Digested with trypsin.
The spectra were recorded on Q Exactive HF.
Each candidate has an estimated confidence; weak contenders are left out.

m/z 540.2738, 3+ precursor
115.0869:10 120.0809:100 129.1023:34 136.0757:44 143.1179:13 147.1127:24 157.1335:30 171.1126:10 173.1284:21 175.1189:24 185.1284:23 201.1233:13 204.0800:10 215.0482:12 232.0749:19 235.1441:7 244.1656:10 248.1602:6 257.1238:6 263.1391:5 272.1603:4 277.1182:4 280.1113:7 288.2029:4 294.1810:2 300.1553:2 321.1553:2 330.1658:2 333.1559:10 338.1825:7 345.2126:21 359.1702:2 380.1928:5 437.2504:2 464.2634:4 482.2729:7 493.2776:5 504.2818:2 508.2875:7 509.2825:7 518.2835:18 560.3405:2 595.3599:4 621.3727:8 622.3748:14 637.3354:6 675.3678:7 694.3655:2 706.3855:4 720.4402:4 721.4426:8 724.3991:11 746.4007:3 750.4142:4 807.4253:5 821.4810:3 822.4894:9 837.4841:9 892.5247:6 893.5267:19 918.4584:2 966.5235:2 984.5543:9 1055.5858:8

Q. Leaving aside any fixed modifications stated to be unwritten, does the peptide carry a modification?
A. Yes, this peptide carries carbamidomethylation on C2.

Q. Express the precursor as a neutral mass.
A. It comes to 1617.800 Da, via (m/z − 1.00728) × 3.

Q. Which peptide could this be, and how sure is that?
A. AC[Carbamidomethyl]FGQAFLELHPTK [very strong]

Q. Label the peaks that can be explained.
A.
147.1127	y1
248.1602	y2
345.2126	y3
482.2729	y4
595.3599	y5
724.3991	y6
837.4841	y7
984.5543	y8
1055.5858	y9
694.3655	y12^2+
232.0749	b2
129.1023	y1-18
464.2634	y4-18
706.3855	y6-18
204.0800	a2
257.1238	internal GQA
333.1559	internal FGQ
380.1928	internal ELH
493.2776	internal LELH
120.0809	imm(F)

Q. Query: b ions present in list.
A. b2.

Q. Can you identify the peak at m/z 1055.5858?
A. For m/z 1055.5858, the assignment is y9: the last 9 residues (AFLELHPTK), charge 1+.

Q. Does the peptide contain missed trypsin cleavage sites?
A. None.

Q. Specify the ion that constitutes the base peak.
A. Identity of m/z 120.0809: imm(F) - the immonium ion of phenylalanine.